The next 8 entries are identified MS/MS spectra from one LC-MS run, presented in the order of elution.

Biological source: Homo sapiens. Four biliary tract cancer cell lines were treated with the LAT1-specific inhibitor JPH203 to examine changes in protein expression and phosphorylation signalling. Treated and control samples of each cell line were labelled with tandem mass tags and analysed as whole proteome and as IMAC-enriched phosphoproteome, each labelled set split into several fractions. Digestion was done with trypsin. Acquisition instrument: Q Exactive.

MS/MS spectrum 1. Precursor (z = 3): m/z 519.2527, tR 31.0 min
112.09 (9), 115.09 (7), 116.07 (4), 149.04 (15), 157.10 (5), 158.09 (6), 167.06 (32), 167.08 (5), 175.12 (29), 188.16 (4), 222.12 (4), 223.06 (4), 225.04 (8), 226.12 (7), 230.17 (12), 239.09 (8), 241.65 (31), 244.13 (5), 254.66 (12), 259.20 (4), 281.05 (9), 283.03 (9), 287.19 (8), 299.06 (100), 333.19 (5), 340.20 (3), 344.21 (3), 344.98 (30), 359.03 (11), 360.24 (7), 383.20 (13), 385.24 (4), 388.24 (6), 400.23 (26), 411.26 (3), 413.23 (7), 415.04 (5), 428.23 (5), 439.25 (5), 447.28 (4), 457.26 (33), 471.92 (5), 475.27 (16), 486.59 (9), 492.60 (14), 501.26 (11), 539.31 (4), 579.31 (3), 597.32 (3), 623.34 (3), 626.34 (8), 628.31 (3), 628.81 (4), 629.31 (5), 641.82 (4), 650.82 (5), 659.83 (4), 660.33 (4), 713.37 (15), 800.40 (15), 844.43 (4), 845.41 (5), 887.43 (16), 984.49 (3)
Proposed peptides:
* (tmt)-GTS(ph)PSSSSRPQR, probability 90%
Modifications: a TMT 6/10/11-plex tag on the N-terminus and phosphorylation on S3 | Matched intensity: 35% | Bonds covered: 5 of 11 | From protein: Nuclear pore complex protein Nup93 (NUP93, Q8N1F7) | Location: 765-776 | Taxon: Homo sapiens
Identified fragments: 457.26 = b3-H3PO4, 175.12 = y1, 400.23 = y3, 887.43 = y8-NH3, 800.40 = y7-NH3, 713.37 = y6-NH3, 383.20 = y3-NH3, 230.17 = whole tag, 501.26 = y9²⁺, 112.09 = immonium R-NH3, 486.59 = p-H3PO4³⁺, 287.19 = b1, 626.34 = y5-NH3, 360.24 = a2, 158.09 = y1-NH3, 388.24 = b2, 539.31 = y4-NH3, 259.20 = a1, 984.49 = y9-NH3

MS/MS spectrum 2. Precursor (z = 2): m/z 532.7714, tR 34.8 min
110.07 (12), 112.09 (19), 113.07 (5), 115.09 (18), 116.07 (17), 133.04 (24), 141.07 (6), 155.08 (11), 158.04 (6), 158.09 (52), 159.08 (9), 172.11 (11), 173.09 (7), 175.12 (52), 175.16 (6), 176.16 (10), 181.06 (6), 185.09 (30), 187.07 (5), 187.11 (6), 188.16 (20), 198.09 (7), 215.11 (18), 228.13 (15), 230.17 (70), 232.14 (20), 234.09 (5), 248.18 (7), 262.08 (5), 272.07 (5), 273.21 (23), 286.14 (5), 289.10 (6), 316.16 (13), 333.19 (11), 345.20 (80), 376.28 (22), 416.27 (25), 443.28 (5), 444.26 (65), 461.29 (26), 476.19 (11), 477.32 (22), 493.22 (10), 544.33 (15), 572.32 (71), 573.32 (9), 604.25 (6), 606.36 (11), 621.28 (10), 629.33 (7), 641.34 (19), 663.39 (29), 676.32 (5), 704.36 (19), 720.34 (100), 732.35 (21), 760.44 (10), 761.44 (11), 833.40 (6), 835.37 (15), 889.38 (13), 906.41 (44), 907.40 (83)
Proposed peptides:
* (tmt)-DVQC(cam)TGR, probability 99%
Modifications: a TMT 6/10/11-plex tag on the N-terminus and carbamidomethylation on C4 | Matched intensity: 58% | Bonds covered: 6 of 6 | From protein: Phosphoribosylformylglycinamidine synthase (PFAS, O15067) | Location: 333-339 | Taxon: Homo sapiens
Identified fragments: 720.34 = y6, 345.20 = b1, 572.32 = b3, 230.17 = whole tag, 444.26 = b2, 158.09 = y1-NH3, 175.12 = y1, 416.27 = a2, 133.04 = immonium C(cam), 732.35 = b4, 232.14 = y2, 112.09 = immonium R-NH3, 704.36 = a4, 215.11 = y2-NH3, 228.13 = int VQ, 544.33 = a3, 316.16 = y3-NH3, 476.19 = y4-NH3, 333.19 = y3, 493.22 = y4, 621.28 = y5, 159.08 = int TG, 604.25 = y5-NH3, 141.07 = int TG-H2O, 833.40 = b5, 289.10 = int QC(cam), 234.09 = int C(cam)T-CO, 262.08 = int C(cam)T

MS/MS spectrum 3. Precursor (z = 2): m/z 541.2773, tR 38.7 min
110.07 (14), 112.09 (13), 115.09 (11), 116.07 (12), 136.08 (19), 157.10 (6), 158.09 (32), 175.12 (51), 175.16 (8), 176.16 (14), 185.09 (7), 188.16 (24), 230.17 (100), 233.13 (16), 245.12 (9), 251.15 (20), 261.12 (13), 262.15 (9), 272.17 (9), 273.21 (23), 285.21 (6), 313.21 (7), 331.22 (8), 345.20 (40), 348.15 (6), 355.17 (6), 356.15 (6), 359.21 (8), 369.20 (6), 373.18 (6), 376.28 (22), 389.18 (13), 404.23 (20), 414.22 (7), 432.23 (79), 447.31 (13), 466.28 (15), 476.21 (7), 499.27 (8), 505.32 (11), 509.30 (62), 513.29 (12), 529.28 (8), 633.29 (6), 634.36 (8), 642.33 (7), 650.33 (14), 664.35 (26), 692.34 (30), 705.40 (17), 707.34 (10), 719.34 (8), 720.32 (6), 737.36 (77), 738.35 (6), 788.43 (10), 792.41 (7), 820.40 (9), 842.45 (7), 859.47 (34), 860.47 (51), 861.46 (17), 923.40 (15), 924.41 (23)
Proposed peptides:
* (tmt)-DSPYQSR, probability 99%
Modifications: a TMT 6/10/11-plex tag on the N-terminus | Matched intensity: 50% | Bonds covered: 6 of 6 | From protein: Serine/arginine-rich splicing factor 9 (SRSF9, Q13242) | Location: 203-209 | Taxon: Homo sapiens
Identified fragments: 230.17 = whole tag, 432.23 = b2, 737.36 = y6, 175.12 = y1, 345.20 = b1, 158.09 = y1-NH3, 692.34 = b4, 664.35 = a4, 404.23 = a2, 136.08 = immonium Y, 650.33 = y5, 389.18 = int PYQ, 112.09 = immonium R-NH3, 245.12 = y2-NH3, 262.15 = y2, 820.40 = b5, 529.28 = b3, 792.41 = a5, 476.21 = int SPYQ, 414.22 = b2-H2O, 373.18 = y3-NH3, 633.29 = y5-NH3, 348.15 = int SPY

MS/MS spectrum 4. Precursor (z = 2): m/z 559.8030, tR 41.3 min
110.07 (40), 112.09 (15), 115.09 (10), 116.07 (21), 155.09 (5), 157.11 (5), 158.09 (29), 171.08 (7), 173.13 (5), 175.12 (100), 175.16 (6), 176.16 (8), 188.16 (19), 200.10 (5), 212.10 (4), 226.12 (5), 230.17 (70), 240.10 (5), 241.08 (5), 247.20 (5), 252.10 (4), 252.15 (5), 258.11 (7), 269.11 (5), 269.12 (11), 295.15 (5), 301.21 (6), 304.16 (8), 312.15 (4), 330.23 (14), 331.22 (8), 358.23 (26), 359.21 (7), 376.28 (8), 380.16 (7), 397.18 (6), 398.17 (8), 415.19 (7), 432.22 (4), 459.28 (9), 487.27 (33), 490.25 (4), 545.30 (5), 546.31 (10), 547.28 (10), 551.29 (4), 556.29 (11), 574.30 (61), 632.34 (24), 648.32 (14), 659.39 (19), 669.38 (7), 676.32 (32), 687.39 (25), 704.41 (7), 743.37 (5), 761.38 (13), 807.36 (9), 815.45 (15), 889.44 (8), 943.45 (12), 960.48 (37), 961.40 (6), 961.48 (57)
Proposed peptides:
* (tmt)-QESLQER, probability 99%
Modifications: a TMT 6/10/11-plex tag on the N-terminus | Matched intensity: 56% | Bonds covered: 6 of 6 | From protein: Lipid droplet-regulating VLDL assembly factor AUP1 (AUP1, Q9Y679) | Location: 383-389 | Taxon: Homo sapiens
Identified fragments: 175.12 = y1, 230.17 = whole tag, 574.30 = b3, 487.27 = b2, 158.09 = y1-NH3, 358.23 = b1, 687.39 = b4, 632.34 = y5, 659.39 = a4, 112.09 = immonium R-NH3, 815.45 = b5, 330.23 = a1, 761.38 = y6, 556.29 = b3-H2O, 546.31 = a3, 459.28 = a2, 304.16 = y2, 258.11 = int QE, 415.19 = y3-NH3, 669.38 = b4-H2O, 157.11 = y1-H2O, 545.30 = y4, 743.37 = y6-H2O, 240.10 = int QE-H2O, 432.22 = y3, 551.29 = p-NH3²⁺

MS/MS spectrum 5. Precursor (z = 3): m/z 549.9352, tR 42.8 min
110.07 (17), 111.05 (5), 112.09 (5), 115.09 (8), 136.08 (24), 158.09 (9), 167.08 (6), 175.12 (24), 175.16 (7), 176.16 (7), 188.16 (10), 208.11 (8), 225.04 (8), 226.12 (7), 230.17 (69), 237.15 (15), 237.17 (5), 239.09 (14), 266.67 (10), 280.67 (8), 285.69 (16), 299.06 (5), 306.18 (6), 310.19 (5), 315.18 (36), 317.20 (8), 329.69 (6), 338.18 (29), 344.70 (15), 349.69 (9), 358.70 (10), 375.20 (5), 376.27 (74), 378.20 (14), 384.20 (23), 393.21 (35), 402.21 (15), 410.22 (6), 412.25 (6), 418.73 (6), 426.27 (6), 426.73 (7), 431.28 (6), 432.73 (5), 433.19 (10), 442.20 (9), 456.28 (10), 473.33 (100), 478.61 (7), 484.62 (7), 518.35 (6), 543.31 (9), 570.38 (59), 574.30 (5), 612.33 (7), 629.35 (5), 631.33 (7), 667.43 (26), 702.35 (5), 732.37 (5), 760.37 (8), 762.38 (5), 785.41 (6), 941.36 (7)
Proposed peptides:
* (tmt)-SRSS(ph)SS(ph)PPPK(tmt), probability 90%
Modifications: a TMT 6/10/11-plex tag on the N-terminus, phosphorylation on S4, phosphorylation on S6 and a TMT 6/10/11-plex tag on K10 | Matched intensity: 50% | Bonds covered: 7 of 9 | From protein: Serine/arginine repetitive matrix protein 2 (SRRM2, Q9UQ35) | Location: 815-824 | Taxon: Homo sapiens
Identified fragments: 473.33 = y2, 376.27 = y1, 230.17 = whole tag, 570.38 = y3, 315.18 = b4-H3PO4²⁺, 667.43 = y4, 285.69 = y3²⁺, 237.15 = b2²⁺, 358.70 = b5-H3PO4²⁺, 456.28 = b2-NH3, 543.31 = b3-NH3, 442.20 = b6-H3PO4²⁺, 280.67 = b3²⁺, 317.20 = b1, 112.09 = immonium R-NH3, 629.35 = b4-H3PO4, 237.17 = y2²⁺

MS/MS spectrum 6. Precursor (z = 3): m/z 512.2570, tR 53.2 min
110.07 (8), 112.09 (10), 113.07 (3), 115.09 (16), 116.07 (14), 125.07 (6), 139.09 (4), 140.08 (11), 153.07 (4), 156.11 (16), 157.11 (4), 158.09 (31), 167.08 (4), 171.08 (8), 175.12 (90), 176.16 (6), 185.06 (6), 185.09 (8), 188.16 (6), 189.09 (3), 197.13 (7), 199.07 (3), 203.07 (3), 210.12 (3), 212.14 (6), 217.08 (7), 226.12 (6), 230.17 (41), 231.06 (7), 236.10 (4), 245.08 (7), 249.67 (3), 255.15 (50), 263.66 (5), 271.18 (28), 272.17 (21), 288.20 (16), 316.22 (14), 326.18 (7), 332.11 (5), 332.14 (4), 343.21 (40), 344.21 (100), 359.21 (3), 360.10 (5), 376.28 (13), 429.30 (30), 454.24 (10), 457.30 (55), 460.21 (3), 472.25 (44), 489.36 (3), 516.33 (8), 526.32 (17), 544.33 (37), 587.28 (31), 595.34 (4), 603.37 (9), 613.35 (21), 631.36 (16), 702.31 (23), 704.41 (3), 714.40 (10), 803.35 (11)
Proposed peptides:
* (tmt)-NLSSTTDDEAPR, probability 99%
Modifications: a TMT 6/10/11-plex tag on the N-terminus | Matched intensity: 78% | Bonds covered: 11 of 11 | From protein: Ladinin-1 (LAD1, O00515) | Location: 36-47 | Taxon: Homo sapiens
Identified fragments: 344.21 = b1, 175.12 = y1, 457.30 = b2, 255.15 = y2-NH3, 472.25 = y4, 230.17 = whole tag, 343.21 = y3, 544.33 = b3, 587.28 = y5, 158.09 = y1-NH3, 429.30 = a2, 702.31 = y6, 272.17 = y2, 613.35 = b4-H2O, 526.32 = b3-H2O, 631.36 = b4, 316.22 = a1, 803.35 = y7, 454.24 = y4-H2O, 714.40 = b5-H2O, 112.09 = immonium R-NH3, 603.37 = a4, 516.33 = a3, 171.08 = int ST-H2O, 217.08 = int TD, 245.08 = int DE, 326.18 = y3-NH3, 231.06 = int DD, 360.10 = int DDE, 332.11 = int TDD, 157.11 = y1-H2O, 203.07 = int DD-CO, 199.07 = int TD-H2O, 189.09 = int ST

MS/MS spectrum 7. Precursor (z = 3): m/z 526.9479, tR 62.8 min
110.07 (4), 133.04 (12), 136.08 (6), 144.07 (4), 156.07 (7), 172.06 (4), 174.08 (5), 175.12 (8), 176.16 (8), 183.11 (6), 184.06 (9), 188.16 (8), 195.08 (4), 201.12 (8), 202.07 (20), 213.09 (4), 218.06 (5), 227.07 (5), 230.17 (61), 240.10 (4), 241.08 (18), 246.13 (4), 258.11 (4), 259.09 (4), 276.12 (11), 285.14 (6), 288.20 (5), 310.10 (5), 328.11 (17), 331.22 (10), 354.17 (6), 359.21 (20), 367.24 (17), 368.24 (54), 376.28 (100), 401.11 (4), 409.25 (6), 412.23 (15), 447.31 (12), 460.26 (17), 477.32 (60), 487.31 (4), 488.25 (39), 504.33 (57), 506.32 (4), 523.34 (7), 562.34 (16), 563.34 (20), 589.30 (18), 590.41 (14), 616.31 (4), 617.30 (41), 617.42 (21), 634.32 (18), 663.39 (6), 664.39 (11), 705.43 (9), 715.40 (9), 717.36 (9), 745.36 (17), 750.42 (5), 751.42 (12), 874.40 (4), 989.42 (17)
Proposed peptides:
* (tmt)-EEEQEDLTK(tmt), probability 99%
Modifications: a TMT 6/10/11-plex tag on the N-terminus and a TMT 6/10/11-plex tag on K9 | Matched intensity: 46% | Bonds covered: 8 of 8 | From protein: SWI/SNF complex subunit SMARCC2 (SMARCC2, Q8TAQ2) | Location: 333-341 | Taxon: Homo sapiens
Identified fragments: 376.28 = y1, 230.17 = whole tag, 477.32 = y2, 617.30 = b3, 488.25 = b2, 359.21 = b1, 589.30 = a3, 989.42 = b6, 460.26 = a2, 745.36 = b4, 590.41 = y3, 331.22 = a1, 705.43 = y4, 717.36 = a4, 874.40 = b5

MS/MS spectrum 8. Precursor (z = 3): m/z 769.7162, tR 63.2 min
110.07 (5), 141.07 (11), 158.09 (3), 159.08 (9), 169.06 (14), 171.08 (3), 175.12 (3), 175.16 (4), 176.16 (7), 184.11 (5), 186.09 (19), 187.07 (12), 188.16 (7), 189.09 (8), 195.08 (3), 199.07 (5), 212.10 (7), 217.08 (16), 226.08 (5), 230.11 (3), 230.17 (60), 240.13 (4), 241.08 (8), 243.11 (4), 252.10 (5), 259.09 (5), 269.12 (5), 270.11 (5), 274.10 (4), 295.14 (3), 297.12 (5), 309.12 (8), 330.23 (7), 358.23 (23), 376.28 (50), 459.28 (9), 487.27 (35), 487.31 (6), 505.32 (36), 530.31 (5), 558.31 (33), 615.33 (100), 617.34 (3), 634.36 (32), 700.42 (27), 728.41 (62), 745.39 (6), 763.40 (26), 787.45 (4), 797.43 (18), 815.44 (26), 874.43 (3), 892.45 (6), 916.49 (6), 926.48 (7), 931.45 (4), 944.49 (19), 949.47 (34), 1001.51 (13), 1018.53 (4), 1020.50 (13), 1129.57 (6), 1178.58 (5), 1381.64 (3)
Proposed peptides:
* (tmt)-QEAGISEGQGTAGEEEEK(tmt), probability 99%
Modifications: a TMT 6/10/11-plex tag on the N-terminus and a TMT 6/10/11-plex tag on K18 | Matched intensity: 90% | Bonds covered: 16 of 17 | From protein: Density-regulated protein (DENR, O43583) | Location: 76-93 | Taxon: Homo sapiens
Identified fragments: 615.33 = b4, 728.41 = b5, 230.17 = whole tag, 376.28 = y1, 505.32 = y2, 487.27 = b2, 949.47 = y6, 558.31 = b3, 634.36 = y3, 700.42 = a5, 763.40 = y4, 815.44 = b6, 358.23 = b1, 944.49 = b7, 186.09 = int GQ, 797.43 = b6-H2O, 217.08 = int SE, 169.06 = int EG-H2O, 1020.50 = y7, 1001.51 = b8, 187.07 = int EG, 141.07 = int GT-H2O, 159.08 = int GT, 459.28 = a2, 241.08 = int EE-H2O, 189.09 = int SE-CO, 926.48 = b7-H2O, 330.23 = a1, 212.10 = int GTA-H2O, 892.45 = y5, 1129.57 = b9, 745.39 = y4-H2O, 916.49 = a7, 487.31 = y2-H2O, 259.09 = int EE, 530.31 = a3, 199.07 = int SE-H2O, 1178.58 = y9, 243.11 = int GQG, 274.10 = int SEG, 931.45 = y6-H2O, 787.45 = a6, 874.43 = y5-H2O, 158.09 = int GQ-CO, 230.11 = int GTA